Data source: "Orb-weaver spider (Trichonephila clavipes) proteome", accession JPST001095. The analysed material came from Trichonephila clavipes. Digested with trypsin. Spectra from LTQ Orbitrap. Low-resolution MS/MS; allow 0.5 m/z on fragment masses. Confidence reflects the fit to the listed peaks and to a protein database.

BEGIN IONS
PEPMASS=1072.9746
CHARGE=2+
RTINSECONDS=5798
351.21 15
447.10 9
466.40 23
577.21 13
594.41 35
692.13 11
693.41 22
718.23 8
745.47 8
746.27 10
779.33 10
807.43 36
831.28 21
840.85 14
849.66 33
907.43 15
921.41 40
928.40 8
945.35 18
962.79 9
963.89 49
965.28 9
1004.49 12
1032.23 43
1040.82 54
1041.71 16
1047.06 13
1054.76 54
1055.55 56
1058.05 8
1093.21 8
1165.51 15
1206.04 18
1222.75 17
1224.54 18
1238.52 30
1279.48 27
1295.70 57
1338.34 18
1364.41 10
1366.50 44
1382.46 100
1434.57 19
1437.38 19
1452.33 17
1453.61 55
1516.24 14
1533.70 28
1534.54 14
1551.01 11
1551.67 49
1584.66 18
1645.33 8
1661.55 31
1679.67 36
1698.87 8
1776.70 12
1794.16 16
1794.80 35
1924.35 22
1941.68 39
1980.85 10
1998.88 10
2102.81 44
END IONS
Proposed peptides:
1) SMLDNM[Oxidation]ASGGLMNNVQDFGK [fair, 80%]
2) SMLDNMASGGLM[Oxidation]NNVQDFGK [speculative, 20%]
Same sequence; the site is what is uncertain.
Protein match: Spider silk-constituting element SpiCE-NMa1 (SpiCE-NMa1, A0A8X6WFD3); Species: Trichonephila clavipes; Neutral mass: 2143.935 Da
Annotated peaks, assuming the first: 351.21 y3, 447.10 b4, 466.40 y4, 577.21 y5-NH3, 594.41 y5, 693.41 y6, 779.33 b7, 807.43 y7, 907.43 y17++, 921.41 y8, 963.89 y18++, 1165.51 y10, 1222.75 y11, 1224.54 b12, 1279.48 y12, 1338.34 b13, 1366.50 y13, 1434.57 b14-H2O, 1533.70 b15-H2O, 1534.54 b15-H2O M+1, 1551.67 b15, 1584.66 y15, 1679.67 b16, 1698.87 y16, 1776.70 b17-H2O, 1794.80 b17, 1941.68 b18, 1980.85 b19-H2O, 1998.88 b19